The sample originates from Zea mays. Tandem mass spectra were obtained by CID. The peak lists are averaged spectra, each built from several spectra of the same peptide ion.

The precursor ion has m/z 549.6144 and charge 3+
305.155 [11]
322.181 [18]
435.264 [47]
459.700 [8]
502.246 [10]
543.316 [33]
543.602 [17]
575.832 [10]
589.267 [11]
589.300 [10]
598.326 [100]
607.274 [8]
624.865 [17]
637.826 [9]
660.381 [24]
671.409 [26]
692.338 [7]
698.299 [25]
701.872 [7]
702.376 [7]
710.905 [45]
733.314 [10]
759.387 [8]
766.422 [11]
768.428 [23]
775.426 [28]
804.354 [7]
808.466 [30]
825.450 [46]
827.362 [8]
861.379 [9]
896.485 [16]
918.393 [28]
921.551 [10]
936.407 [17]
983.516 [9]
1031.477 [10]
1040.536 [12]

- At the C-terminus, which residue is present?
  R = arginine.

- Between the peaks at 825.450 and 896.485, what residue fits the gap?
  gap=71.035; residue=alanine (A); residue mass=71.037

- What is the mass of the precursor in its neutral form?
  1645.821 Da = 3 × (m/z − 1.00728).

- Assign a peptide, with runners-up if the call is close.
  - EDKPHGSAGGLYIFR: 99%

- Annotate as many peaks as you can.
  322.181 is y2; 435.264 is y3; 598.326 is y4; 768.428 is y6; 825.450 is y7; 896.485 is y8; 983.516 is y9; 1040.536 is y10; 589.300 is y11++; 637.826 is y12++; 701.872 is y13++; 759.387 is y14++; 607.274 is b5; 936.407 is b10; 305.155 is y2-NH3; 589.267 is b5-H2O; 733.314 is b7-H2O; 804.354 is b8-H2O; 861.379 is b9-H2O; 918.393 is b10-H2O; 459.700 is b10-H2O++; 1031.477 is b11-H2O; 543.602 is precursor-H2O+++; 702.376 is y13++ 13C

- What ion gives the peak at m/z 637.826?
  Assignment for m/z 637.826: y12++, i.e. the last 12 residues (PHGSAGGLYIFR), charge 2+.